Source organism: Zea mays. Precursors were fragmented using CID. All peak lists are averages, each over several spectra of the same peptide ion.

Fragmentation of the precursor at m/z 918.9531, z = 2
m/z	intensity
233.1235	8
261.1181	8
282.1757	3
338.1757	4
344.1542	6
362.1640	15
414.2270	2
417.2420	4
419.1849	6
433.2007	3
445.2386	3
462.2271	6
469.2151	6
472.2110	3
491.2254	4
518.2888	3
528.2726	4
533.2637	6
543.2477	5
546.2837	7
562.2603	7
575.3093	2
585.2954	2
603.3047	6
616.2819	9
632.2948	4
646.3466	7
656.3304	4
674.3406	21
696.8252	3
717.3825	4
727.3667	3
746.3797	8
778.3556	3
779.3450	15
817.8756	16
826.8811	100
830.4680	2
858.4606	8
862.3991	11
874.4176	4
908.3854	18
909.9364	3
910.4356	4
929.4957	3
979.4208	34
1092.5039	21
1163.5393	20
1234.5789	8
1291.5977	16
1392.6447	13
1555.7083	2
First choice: LAPYTGAALAEYFMYR (0.99)
Modified residues: none; Formula: C87H125N19O23S; Theoretical neutral mass: 1835.8916 Da; Bonds covered: 14 of 15; Taxon: Zea mays; Order not fixed by the main ion series: Y15-R16
Peak identities:
233.1235,int. PY-CO
261.1181,int. PY
282.1757,b3
338.1757,y2
344.1542,int. PYT-H2O
362.1640,int. PYT
417.2420,a4
419.1849,int. PYTG
433.2007,int. APYT
445.2386,b4
469.2151,y3
518.2888,a5
528.2726,b5-H2O
546.2837,b5
575.3093,a6
585.2954,b6-H2O
603.3047,b6
616.2819,y4
646.3466,a7
656.3304,b7-H2O
674.3406,b7
696.8252,y12²⁺
727.3667,b8-H2O
778.3556,y13²⁺
779.3450,y5
817.8756,y14-H2O²⁺
826.8811,y14²⁺
830.4680,a9
858.4606,b9
862.3991,y15²⁺
908.3854,y6
909.9364,parent-H2O²⁺
910.4356,parent-NH3²⁺
929.4957,b10
979.4208,y7
1092.5039,y8
1163.5393,y9
1234.5789,y10
1291.5977,y11
1392.6447,y12
1555.7083,y13